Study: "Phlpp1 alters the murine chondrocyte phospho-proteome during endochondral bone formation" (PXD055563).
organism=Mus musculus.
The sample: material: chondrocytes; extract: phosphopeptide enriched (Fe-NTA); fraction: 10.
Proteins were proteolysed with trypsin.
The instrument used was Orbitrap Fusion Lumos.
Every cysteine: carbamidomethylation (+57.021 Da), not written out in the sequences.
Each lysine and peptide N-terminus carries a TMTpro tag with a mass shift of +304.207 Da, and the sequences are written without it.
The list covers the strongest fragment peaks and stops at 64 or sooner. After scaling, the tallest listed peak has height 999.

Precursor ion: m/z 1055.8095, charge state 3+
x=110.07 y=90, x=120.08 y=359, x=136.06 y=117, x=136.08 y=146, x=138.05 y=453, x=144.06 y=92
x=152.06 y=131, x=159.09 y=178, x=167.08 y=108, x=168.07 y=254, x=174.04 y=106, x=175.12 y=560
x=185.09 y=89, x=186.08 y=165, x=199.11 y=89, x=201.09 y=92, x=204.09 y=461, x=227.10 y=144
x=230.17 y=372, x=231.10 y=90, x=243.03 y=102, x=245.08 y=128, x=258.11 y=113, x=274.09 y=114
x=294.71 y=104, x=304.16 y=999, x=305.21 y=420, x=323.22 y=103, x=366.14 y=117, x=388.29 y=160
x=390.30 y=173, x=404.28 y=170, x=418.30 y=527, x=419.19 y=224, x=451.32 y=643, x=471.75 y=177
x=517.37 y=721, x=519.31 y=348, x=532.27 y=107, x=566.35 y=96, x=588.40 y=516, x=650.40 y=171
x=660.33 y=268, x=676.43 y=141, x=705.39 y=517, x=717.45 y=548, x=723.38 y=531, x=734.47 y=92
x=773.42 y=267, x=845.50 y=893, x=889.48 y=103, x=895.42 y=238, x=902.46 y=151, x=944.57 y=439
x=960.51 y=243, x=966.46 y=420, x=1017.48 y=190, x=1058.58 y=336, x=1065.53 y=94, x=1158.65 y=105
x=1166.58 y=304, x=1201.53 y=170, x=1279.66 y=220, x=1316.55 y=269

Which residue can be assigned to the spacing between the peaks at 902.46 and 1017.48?
gap=115.02; residue=aspartate (D); residue mass=115.03

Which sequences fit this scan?
LVAEQVMGDEFDLDS(ph)DDELQIDER [very strong]

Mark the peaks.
{"120.08": "immonium F", "175.12": "y1", "201.09": "int. AE", "245.08": "int. DE", "258.11": "int. EQ", "304.16": "y2", "305.21": "cleaved tag", "390.30": "a1", "418.30": "b1", "419.19": "y3", "517.37": "b2", "532.27": "y4", "588.40": "b3", "660.33": "y5", "717.45": "b4", "773.42": "y6", "845.50": "b5", "902.46": "y7", "944.57": "b6", "1017.48": "y8", "1058.58": "b7-NH3", "1201.53": "y10-H3PO4", "1316.55": "y11-H3PO4"}

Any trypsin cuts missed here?
No missed cleavages.